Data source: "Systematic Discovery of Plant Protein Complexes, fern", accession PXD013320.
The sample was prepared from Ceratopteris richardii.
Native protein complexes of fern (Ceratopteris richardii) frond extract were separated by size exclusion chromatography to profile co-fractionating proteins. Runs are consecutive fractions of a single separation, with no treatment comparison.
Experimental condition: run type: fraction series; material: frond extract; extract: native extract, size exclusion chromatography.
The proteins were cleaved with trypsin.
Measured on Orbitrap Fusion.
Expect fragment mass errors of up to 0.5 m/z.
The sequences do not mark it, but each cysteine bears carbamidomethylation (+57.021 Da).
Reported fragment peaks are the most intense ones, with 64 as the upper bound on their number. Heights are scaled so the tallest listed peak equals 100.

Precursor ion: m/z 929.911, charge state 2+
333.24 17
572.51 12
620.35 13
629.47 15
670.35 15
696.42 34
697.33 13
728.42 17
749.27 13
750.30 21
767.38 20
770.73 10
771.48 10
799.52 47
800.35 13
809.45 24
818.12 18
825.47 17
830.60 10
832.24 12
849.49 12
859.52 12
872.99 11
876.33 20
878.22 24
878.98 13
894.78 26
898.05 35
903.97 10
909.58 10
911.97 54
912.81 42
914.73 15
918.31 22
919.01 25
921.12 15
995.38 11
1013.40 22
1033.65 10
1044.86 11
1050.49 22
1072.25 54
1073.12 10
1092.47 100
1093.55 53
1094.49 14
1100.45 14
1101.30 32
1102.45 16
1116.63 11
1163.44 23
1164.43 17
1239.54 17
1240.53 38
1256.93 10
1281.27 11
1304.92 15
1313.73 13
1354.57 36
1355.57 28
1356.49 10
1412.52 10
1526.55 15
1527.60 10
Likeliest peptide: NFGWDM[Oxidation]PGEITFDWK
Match probability: 99%
Mods: oxidation on M6 | Formula: C87H115N19O25S | Calculated monoisotopic mass: 1857.8032 Da | Matched intensity: 42% | Bonds covered: 9 of 14 | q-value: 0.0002 | Stretches of unproven order: G3-W4, G8-E9, T11-D13, W14-K15
Fragment matches:
* 333.24 = y2
* 620.35 = b5
* 696.42 = y5
* 697.33 = y5 M+1
* 749.27 = b6-18
* 750.30 = b6-17
* 767.38 = b6
* 799.52 = y13(2+)
* 809.45 = y6
* 872.99 = y14(2+)
* 921.12 = precursor-18(2+)
* 995.38 = y8
* 1050.49 = b9
* 1092.47 = y9
* 1093.55 = y9 M+1
* 1163.44 = b10
* 1164.43 = b10 M+1
* 1239.54 = y10
* 1354.57 = y11
* 1355.57 = y11 M+1
* 1526.55 = b13
* 1527.60 = b13 M+1